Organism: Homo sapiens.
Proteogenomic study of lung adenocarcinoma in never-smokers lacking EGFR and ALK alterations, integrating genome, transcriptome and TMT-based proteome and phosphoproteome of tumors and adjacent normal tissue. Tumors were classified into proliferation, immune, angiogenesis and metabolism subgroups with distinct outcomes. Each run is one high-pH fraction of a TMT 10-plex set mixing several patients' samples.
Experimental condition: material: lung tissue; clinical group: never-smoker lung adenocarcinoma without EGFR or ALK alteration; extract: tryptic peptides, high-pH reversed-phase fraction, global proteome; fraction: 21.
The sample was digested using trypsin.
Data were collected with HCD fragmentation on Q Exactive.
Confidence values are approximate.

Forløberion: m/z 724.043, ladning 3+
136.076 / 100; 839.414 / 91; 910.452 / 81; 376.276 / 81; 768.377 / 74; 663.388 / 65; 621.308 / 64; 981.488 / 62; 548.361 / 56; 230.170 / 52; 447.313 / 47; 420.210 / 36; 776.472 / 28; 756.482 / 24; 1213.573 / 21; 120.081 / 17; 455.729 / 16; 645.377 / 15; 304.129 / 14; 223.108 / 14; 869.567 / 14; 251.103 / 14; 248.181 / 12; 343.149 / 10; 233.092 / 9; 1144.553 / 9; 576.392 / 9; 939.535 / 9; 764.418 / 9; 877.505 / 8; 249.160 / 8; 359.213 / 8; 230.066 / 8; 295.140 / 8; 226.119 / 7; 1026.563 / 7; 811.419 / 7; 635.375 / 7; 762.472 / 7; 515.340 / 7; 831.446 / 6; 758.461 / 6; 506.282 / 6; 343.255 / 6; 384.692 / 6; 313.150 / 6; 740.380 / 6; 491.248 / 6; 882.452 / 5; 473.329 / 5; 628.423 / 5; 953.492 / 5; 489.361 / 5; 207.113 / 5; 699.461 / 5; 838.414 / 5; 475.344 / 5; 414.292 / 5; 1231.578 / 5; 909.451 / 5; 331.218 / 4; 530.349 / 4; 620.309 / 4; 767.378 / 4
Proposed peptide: [TMT6plex]-EFDFAAAYSYLDTAK[TMT6plex] [99%]
Mods: a TMT 6/10/11-plex tag on the N-terminus and a TMT 6/10/11-plex tag on K15 | Theoretical neutral mass: 2169.1036 Da | Explained intensity: 77% | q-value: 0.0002 | From protein: Secernin-3 (SCRN3, Q0VDG4) | Organism: Homo sapiens | Order taken from the database: none
Assignments: y(1) 376.276; y(2) 447.313; y(3) 548.361; y(4) 663.388; y(5) 776.472; y(6) 939.535; y(7) 1026.563; b(1) 359.213; b(2) 506.282; b(3) 621.308; b(4) 768.377; b(5) 839.414; b(6) 910.452; b(7) 981.488; b(8) 1144.553; b(9) 1231.578; y(3)-H2O 530.349; y(4)-H2O 645.377; y(5)-H2O 758.461; b(9)-H2O 1213.573; a(1) 331.218; a(4) 740.380; a(5) 811.419; a(6) 882.452; a(7) 953.492; internal YS-CO 223.108; internal YS-H2O 233.092; internal YS 251.103; imm(F) 120.081; imm(Y) 136.076; whole tag 230.170